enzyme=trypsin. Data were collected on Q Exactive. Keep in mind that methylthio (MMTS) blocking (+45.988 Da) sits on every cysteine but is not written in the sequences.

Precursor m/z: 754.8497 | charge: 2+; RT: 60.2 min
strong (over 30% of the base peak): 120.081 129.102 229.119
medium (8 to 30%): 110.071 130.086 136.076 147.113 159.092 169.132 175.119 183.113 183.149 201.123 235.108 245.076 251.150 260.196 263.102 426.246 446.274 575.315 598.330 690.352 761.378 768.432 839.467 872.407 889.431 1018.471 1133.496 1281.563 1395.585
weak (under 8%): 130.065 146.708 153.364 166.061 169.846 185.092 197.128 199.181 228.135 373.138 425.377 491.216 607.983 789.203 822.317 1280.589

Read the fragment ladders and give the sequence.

For the precursor at m/z 754.8497 in charge state 2+, the neutral mass is 1507.685 Da.

y ladder from the C-terminus, baseline water + proton = 19.018:
y1 147.113: +128.095 = K
y2 260.196: +113.083 = L/I
y3 446.274: +186.078 = W
y4 575.315: +129.041 = E
y5 690.352: +115.037 = D
y6 761.378: +71.026 = A
y7 889.431: +128.053 = Q
y8 1018.471: +129.040 = E
y9 1133.496: +115.025 = D
y11 1395.585: +262.089 = tentatively C(+45.99) + L/I, or D + F, or M + M, order unknown
Gap between the last y ion and the whole peptide (MH+): 113.11 = L/I

For the b series, read from the N-terminus and start from a proton (1.007):
b2 229.119: +228.112 = tentatively D + L/I, or E + V, or M + P, order unknown
b4 491.216: +262.097 = tentatively C(+45.99) + L/I, or D + F, or M + M, order unknown

b 229.119 plus y 1395.585 differs from the neutral mass plus two protons by 115.00 = D
b 229.119 plus y 1133.496 differs from the neutral mass plus two protons by 147.08 = F

Calculated mass 1507.683 Da; matched peptide IDFDEQADEWLK. Caveat: nothing in these steps tells L from I.

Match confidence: secure
Explained peaks: 120.08 immonium F, 129.10 y1-H2O, 130.09 y1-NH3, 147.11 y1, 159.09 immonium W, 201.12 a2, 229.12 b2, 235.11 internal DF-CO, 245.08 internal DE, 260.20 y2, 263.10 internal DF, 446.27 y3, 491.22 b4, 575.32 y4, 690.35 y5, 761.38 y6, 872.41 y7-NH3, 889.43 y7, 1018.47 y8, 1133.50 y9, 1280.59 y10, 1395.59 y11